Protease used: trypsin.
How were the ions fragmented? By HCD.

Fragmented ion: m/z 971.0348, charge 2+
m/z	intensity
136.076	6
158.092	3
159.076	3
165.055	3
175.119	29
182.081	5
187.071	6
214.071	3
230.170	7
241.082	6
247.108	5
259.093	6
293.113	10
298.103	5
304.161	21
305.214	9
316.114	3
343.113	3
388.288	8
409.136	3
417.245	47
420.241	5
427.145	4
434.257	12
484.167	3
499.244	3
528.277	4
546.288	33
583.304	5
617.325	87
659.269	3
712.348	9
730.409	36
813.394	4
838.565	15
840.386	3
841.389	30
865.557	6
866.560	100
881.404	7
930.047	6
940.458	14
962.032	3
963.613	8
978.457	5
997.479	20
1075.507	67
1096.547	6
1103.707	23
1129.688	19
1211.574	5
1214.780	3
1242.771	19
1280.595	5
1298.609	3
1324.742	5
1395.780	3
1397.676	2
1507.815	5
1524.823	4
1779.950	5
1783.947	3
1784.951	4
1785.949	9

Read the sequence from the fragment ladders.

The precursor, m/z 971.0348 with charge state 2+, has neutral mass 1940.055 Da.

Here is the y series, read from the C-terminus and starting from water plus a proton (19.018):
y1 175.119: +156.101 = R
y2 304.161: +129.042 = E
y3 417.245: +113.084 = L/I
y4 546.288: +129.043 = E
y5 617.325: +71.037 = A
y6 730.409: +113.084 = L/I
y7 881.404: +150.995 = C(+47.98)
y8 978.457: +97.053 = P
y9 1075.507: +97.050 = P
y10 1507.815: +432.308 = K(+304.21)
Step from the final y ion to the whole peptide (MH+): 433.25 = E with the terminal +304.21

Stepping through the b ions from the N-terminus, beginning from a proton (1.007):
b1 434.257: +433.250 = E with the terminal +304.21
b2 866.560: +432.303 = K(+304.21)
b3 963.613: +97.053 = P
b ion 1324.742: +361.129 = a gap that this step does not resolve
b ion 1395.780: +71.038 = A
b ion 1524.823: +129.043 = E
From the final b ion to the full peptide (MH+, water subtracted): 398.23 = a gap that this step does not resolve

The matching sequence is [+304.2071]-EK[+304.2071]PPC[+47.9847]LAELER, which has a calculated mass of 1940.053 Da. Caveat: nothing in these steps tells L from I.

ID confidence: 0.90
Labelled peaks: 866.56: b2 | 617.33: y5 | 1075.51: y9 | 417.25: y3 | 730.41: y6 | 546.29: y4 | 175.12: y1 | 304.16: y2 | 838.57: a2 | 434.26: b1 | 305.21: cleaved tag | 963.61: b3 | 881.40: y7 | 978.46: y8 | 1507.82: y10 | 1324.74: b6 | 528.28: y4-H2O | 1524.82: b8 | 659.27: internal-PPC[+47.9847]LAE | 962.03: precursor-H2O^2 | 158.09: y1-NH3 | 1395.78: b7